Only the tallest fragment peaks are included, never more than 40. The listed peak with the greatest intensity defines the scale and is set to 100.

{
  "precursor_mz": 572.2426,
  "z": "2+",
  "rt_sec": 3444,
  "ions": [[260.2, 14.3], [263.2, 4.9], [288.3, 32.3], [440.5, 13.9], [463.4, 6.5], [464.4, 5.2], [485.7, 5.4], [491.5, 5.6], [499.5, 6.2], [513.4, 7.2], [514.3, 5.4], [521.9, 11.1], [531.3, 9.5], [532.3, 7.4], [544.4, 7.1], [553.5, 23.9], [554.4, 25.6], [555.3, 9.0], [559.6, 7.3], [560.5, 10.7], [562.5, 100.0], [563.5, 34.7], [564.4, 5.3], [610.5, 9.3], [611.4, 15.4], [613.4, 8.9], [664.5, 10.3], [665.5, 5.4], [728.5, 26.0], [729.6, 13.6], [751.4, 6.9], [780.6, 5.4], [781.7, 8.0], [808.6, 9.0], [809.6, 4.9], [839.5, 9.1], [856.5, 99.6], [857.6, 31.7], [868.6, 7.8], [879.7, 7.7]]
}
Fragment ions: {"613.4": "y_4", "728.5": "y_5 +D", "856.5": "y_6 +Q", "521.9": "y_7++ +W", "288.3": "b_2 +TW", "531.3": "b_4 +QD", "839.5": "y_6-NH3", "513.4": "b_4-H2O", "260.2": "a_2", "729.6": "y_5 isotope", "857.6": "y_6 isotope"}
Sequences that fit:
- TWQDC[Carbamidomethyl]E[Methyl]YK, fairly confident
Theoretical neutral mass: 1142.4703 Da | Precursor error: +0.3 ppm | Intensity explained: 41% | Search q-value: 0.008 | Species: Homo sapiens | Measured neutral mass: 1142.471 Da | Residues whose order the peaks leave open: C5-K8

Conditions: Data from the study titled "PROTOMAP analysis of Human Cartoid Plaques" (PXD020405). The analysed material came from Homo sapiens. Conditions of this sample: material: carotid atherosclerotic plaque tissue; clinical group: carotid atherosclerosis; method: SDS-PAGE in-gel tryptic digest, label-free LC-MS/MS; fraction: gel band 9. The sample was digested using trypsin. Fragmentation method: CID. Low-resolution MS/MS; allow 0.5 m/z on fragment masses.